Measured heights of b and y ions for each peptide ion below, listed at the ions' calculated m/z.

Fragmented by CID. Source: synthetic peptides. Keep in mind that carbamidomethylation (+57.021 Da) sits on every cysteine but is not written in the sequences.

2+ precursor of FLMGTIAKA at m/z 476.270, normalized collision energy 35
862.486 7 [b(8)+]
804.465 3 [y(8)+]
734.391 13 [b(7)+]
691.381 100 [y(7)+]
663.353 3 [b(6)+]
560.340 25 [y(6)+]
550.269 5 [b(5)+]
503.319 2 [y(5)+]
431.746 47 [b(8)++]
402.736 3 [y(8)++]
402.271 5 [y(4)+]
392.200 7 [b(3)+]
346.194 5 [y(7)++]
289.187 4 [y(3)+]
261.160 41 [b(2)+]
252.163 1 [y(5)++]
218.150 4 [y(2)+]

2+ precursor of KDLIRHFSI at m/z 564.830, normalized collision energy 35
1000.557 44 [y(8)+]
997.558 2 [b(8)+]
910.526 7 [b(7)+]
885.531 41 [y(7)+]
772.446 20 [y(6)+]
763.457 19 [b(6)+]
659.362 28 [y(5)+]
626.398 15 [b(5)+]
503.261 13 [y(4)+]
500.782 49 [y(8)++]
499.283 100 [b(8)++]
470.297 6 [b(4)+]
455.767 100 [b(7)++]
443.269 15 [y(7)++]
386.727 3 [y(6)++]
382.232 6 [b(6)++]
366.202 5 [y(3)+]
357.213 6 [b(3)+]
330.185 1 [y(5)++]
252.134 1 [y(4)++]
244.129 11 [b(2)+]
219.134 7 [y(2)+]

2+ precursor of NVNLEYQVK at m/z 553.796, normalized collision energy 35
992.541 1 [y(8)+]
960.479 8 [b(8)+]
893.473 100 [y(7)+]
861.410 3 [b(7)+]
779.430 20 [y(6)+]
733.352 3 [b(6)+]
666.346 23 [y(5)+]
570.288 6 [b(5)+]
537.303 15 [y(4)+]
496.774 6 [y(8)++]
447.240 2 [y(7)++]
441.246 11 [b(4)+]
374.240 4 [y(3)+]
328.162 6 [b(3)+]
269.155 1 [y(4)++]
246.181 2 [y(2)+]
214.119 23 [b(2)+]

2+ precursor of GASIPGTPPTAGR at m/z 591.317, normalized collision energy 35
1124.606 1 [y(12)+]
1053.569 1 [y(11)+]
1007.516 1 [b(12)+]
966.537 1 [y(10)+]
950.494 1 [b(11)+]
879.457 1 [b(10)+]
853.453 100 [y(9)+]
778.409 1 [b(9)+]
756.400 3 [y(8)+]
699.378 1 [y(7)+]
681.357 1 [b(8)+]
598.331 17 [y(6)+]
584.304 1 [b(7)+]
562.807 4 [y(12)++]
527.288 1 [y(11)++]
501.278 1 [y(5)+]
483.772 4 [y(10)++]
427.230 34 [y(9)++]
426.235 2 [b(5)+]
404.225 1 [y(4)+]
350.193 1 [y(7)++]
329.182 14 [b(4)+]
303.178 1 [y(3)+]
299.669 1 [y(6)++]
232.140 1 [y(2)+]
216.098 2 [b(3)+]
175.119 1 [y(1)+]

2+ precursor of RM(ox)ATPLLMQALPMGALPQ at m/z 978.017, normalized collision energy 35
1808.958 1 [b(17)+]
1798.926 1 [y(17)+]
1711.906 79 [b(16)+]
1651.891 1 [y(16)+]
1598.822 11 [b(15)+]
1580.854 1 [y(15)+]
1527.784 1 [b(14)+]
1479.806 7 [y(14)+]
1470.763 5 [b(13)+]
1382.753 1 [y(13)+]
1339.723 1 [b(12)+]
1269.669 5 [y(12)+]
1242.670 100 [b(11)+]
1156.585 11 [y(11)+]
1129.586 17 [b(10)+]
1058.549 12 [b(9)+]
1025.545 7 [y(10)+]
930.490 27 [b(8)+]
904.983 33 [b(17)++]
897.486 11 [y(9)+]
856.456 97 [b(16)++]
826.449 22 [y(8)+]
799.914 37 [b(15)++]
799.449 37 [b(7)+]
764.396 4 [b(14)++]
713.365 88 [y(7)+]
686.365 7 [b(6)+]
621.839 2 [b(11)++]
616.312 1 [y(6)+]
573.281 1 [b(5)+]
565.296 3 [b(10)++]
485.272 1 [y(5)+]
476.229 9 [b(4)+]
428.250 1 [y(4)+]
375.181 2 [b(3)+]
357.213 10 [y(3)+]
304.144 1 [b(2)+]

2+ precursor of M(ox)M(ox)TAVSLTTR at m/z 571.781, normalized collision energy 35
995.519 6 [y(9)+]
968.443 2 [b(9)+]
867.395 4 [b(8)+]
848.484 100 [y(8)+]
766.347 4 [b(7)+]
747.436 56 [y(7)+]
676.399 84 [y(6)+]
653.263 8 [b(6)+]
577.330 74 [y(5)+]
566.231 3 [b(5)+]
498.263 5 [y(9)++]
490.298 23 [y(4)+]
467.163 28 [b(4)+]
396.126 16 [b(3)+]
377.214 33 [y(3)+]
374.222 4 [y(7)++]
295.078 54 [b(2)+]
289.169 1 [y(5)++]
276.167 11 [y(2)+]
175.119 4 [y(1)+]

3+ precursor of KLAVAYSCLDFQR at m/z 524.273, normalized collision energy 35
1268.634 1 [b(11)+]
1121.566 1 [b(10)+]
1088.483 1 [y(8)+]
1006.539 4 [b(9)+]
925.420 4 [y(7)+]
893.455 13 [b(8)+]
838.388 9 [y(6)+]
733.424 10 [b(7)+]
721.858 2 [y(12)++]
698.850 23 [b(12)++]
678.357 40 [y(5)+]
665.316 3 [y(11)++]
646.392 28 [b(6)+]
634.821 12 [b(11)++]
629.798 2 [y(10)++]
580.264 15 [y(9)++]
565.273 100 [y(4)+]
561.287 24 [b(10)++]
544.745 10 [y(8)++]
503.773 62 [b(9)++]
483.329 18 [b(5)+]
463.213 33 [y(7)++]
450.246 34 [y(3)+]
447.231 18 [b(8)++]
419.697 23 [y(6)++]
412.292 20 [b(4)+]
367.216 10 [b(7)++]
339.682 14 [y(5)++]
323.700 2 [b(6)++]
313.223 2 [b(3)+]
303.178 12 [y(2)+]
283.140 5 [y(4)++]
242.186 2 [b(2)+]
242.168 2 [b(5)++]
225.627 2 [y(3)++]
175.119 6 [y(1)+]
157.115 1 [b(3)++]
152.092 1 [y(2)++]

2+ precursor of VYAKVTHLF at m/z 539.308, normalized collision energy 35
978.541 6 [y(8)+]
912.530 3 [b(8)+]
815.477 75 [y(7)+]
799.446 61 [b(7)+]
744.440 21 [y(6)+]
662.387 10 [b(6)+]
616.345 24 [y(5)+]
561.340 8 [b(5)+]
517.277 17 [y(4)+]
489.774 41 [y(8)++]
462.271 5 [b(4)+]
456.769 100 [b(8)++]
416.229 13 [y(3)+]
408.242 27 [y(7)++]
400.227 53 [b(7)++]
372.724 3 [y(6)++]
334.176 13 [b(3)+]
281.173 1 [b(5)++]
279.170 25 [y(2)+]
263.139 46 [b(2)+]
259.142 1 [y(4)++]
166.086 3 [y(1)+]

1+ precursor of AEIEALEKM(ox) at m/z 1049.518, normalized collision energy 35
978.481 1 [y(8)+]
884.472 100 [b(8)+]
849.439 8 [y(7)+]
756.377 21 [b(7)+]
736.355 5 [y(6)+]
627.335 8 [b(6)+]
607.312 5 [y(5)+]
536.275 1 [y(4)+]
514.251 3 [b(5)+]
443.214 2 [b(4)+]
423.191 4 [y(3)+]
314.171 1 [b(3)+]
294.148 2 [y(2)+]

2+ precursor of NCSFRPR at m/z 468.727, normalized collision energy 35
822.404 3 [y(6)+]
762.335 21 [b(6)+]
665.282 72 [b(5)+]
662.373 52 [y(5)+]
575.341 20 [y(4)+]
509.181 3 [b(4)+]
428.273 18 [y(3)+]
411.706 76 [y(6)++]
381.671 7 [b(6)++]
362.113 23 [b(3)+]
333.145 49 [b(5)++]
331.690 33 [y(5)++]
288.174 36 [y(4)++]
275.081 59 [b(2)+]
272.172 100 [y(2)+]
175.119 25 [y(1)+]

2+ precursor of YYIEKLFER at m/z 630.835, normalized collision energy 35
1097.599 4 [y(8)+]
1086.551 14 [b(8)+]
957.508 5 [b(7)+]
934.536 100 [y(7)+]
821.452 96 [y(6)+]
810.440 18 [b(6)+]
697.356 6 [b(5)+]
692.409 71 [y(5)+]
569.261 13 [b(4)+]
564.314 71 [y(4)+]
549.303 46 [y(8)++]
543.779 1 [b(8)++]
479.258 1 [b(7)++]
467.771 78 [y(7)++]
451.230 40 [y(3)+]
440.218 14 [b(3)+]
411.229 3 [y(6)++]
346.708 5 [y(5)++]
327.134 57 [b(2)+]
304.162 5 [y(2)+]